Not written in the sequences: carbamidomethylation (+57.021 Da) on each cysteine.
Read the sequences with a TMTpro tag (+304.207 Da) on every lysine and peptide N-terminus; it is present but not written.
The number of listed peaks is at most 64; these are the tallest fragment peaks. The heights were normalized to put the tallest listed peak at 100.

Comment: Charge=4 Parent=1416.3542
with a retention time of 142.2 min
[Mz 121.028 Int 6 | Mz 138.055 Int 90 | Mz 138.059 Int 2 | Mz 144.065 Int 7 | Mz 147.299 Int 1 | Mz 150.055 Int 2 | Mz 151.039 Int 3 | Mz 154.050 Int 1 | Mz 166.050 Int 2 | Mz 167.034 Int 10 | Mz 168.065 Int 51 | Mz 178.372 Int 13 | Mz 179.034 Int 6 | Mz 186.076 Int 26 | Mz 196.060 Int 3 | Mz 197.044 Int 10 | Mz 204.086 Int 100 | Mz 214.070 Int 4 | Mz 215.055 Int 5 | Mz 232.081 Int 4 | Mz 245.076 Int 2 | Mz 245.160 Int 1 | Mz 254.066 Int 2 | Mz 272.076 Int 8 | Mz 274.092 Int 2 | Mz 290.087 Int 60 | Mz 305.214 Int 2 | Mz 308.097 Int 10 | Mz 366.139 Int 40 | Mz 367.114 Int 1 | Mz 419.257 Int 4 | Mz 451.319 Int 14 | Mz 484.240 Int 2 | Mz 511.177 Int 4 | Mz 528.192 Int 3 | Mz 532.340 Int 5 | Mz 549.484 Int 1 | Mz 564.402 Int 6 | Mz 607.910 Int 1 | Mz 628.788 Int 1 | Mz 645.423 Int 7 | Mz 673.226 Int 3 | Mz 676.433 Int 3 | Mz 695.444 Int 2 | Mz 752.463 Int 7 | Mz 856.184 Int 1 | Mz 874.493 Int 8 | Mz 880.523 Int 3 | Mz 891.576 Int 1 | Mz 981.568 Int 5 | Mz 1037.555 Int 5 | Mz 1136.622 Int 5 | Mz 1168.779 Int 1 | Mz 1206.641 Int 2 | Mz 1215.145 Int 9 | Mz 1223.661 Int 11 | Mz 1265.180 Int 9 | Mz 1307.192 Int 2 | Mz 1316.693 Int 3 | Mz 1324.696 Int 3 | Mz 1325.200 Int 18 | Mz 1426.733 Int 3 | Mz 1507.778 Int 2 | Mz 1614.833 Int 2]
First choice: NLINDYVSN[Glycan:HexNAc5Hex6NeuGc4]QTQGMIK
Confidence: very likely, 90%
Mods: an N-glycan of composition HexNAc5Hex6NeuGc4 on N9 | Mass error: -1.0 ppm | Matched intensity: 78% | From protein: Serine protease inhibitor A3K (Serpina3k, P07759) | Location: 177-192 | Taxon: Mus musculus | Precursor neutral mass: 5661.388 Da | Residues the ladder does not order: N4-D5, N9-Q10
Annotated peaks: 451.319 [y1 +K]; 564.402 [y2 +I]; 695.444 [y3 +M]; 752.463 [y4 +G]; 880.523 [y5 +Q]; 981.568 [y6 +T]; 419.257 [b1 +N]; 532.340 [b2 +L]; 645.423 [b3 +I]; 874.493 [b5 +ND]; 1037.555 [b6 +Y]; 1136.622 [b7 +V]; 1223.661 [b8 +S]; 138.055 [ox HexNAc fragment]; 144.065 [ox HexNAc fragment]; 168.065 [ox HexNAc-2H2O]; 186.076 [ox HexNAc-H2O]; 204.086 [ox HexNAc]; 290.087 [ox NeuGc-H2O]; 308.097 [ox NeuGc]; 366.139 [ox HexHexNAc]; 528.192 [ox Hex2HexNAc]; 1325.200 [Y1++]; 1426.733 [Y2++]; 1507.778 [Y3++]; 305.214 [tag ion]

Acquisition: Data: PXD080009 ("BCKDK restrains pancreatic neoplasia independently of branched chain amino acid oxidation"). In terms of species, the sample is from Mus musculus. Sample conditions: material: pancreas tissue; extract: phosphopeptide enrichment (Fe-NTA). Cleaved with trypsin. Spectra from Orbitrap Fusion Lumos, fragmentation method HCD.